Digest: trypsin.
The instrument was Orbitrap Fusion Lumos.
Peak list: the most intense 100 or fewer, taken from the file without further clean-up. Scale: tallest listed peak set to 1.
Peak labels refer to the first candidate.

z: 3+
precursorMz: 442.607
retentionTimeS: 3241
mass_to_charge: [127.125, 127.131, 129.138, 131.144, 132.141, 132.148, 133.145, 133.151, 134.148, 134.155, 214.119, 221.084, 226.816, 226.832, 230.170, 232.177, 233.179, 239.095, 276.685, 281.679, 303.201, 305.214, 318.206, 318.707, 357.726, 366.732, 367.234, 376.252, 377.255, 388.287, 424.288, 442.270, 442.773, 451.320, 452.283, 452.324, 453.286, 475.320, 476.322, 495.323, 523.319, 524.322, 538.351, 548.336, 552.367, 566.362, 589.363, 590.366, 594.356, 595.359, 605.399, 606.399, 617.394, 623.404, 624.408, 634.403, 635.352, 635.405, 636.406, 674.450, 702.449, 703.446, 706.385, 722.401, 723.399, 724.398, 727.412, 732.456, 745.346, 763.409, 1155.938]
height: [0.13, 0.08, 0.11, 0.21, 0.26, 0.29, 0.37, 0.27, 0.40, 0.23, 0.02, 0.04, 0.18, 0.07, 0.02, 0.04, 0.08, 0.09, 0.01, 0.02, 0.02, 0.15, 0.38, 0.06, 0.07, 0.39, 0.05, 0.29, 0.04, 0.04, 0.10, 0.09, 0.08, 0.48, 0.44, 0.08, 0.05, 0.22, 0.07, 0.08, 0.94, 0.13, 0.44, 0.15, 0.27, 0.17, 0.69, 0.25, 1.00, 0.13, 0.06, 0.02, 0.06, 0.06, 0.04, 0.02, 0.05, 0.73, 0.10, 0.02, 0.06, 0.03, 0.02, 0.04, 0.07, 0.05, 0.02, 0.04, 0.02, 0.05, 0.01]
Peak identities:
451.320  y1
538.351  y2
635.405  y3
318.206  y3²⁺
732.456  y4
366.732  y4²⁺
452.283  b1
523.319  b2
594.356  b3
617.394  y3-H2O
357.726  y4-H2O²⁺
424.288  a1
495.323  a2
566.362  a3
305.214  intact tag
127.125  reporter
127.131  reporter
129.138  reporter
131.144  reporter
132.141  reporter
132.148  reporter
133.145  reporter
133.151  reporter
134.148  reporter
134.155  reporter
318.707  y3²⁺+i
367.234  y4²⁺+i
452.324  y1+i
453.286  b1+i
524.322  b2+i
595.359  b3+i
636.406  y3+i
Top hit: [TMTpro]-FAAPPSK[TMTpro]
Estimated confidence: confident, 99%
Lower-ranked matches: -
PTMs: a TMTpro tag on the N-terminus and a TMTpro tag on K7 | Molecular formula: C50[13C]14H102N10[15N]4O15 | Monoisotopic mass: 1324.8000 Da | Cleavages seen: 6 of 6 | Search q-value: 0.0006 | Order taken from the database: none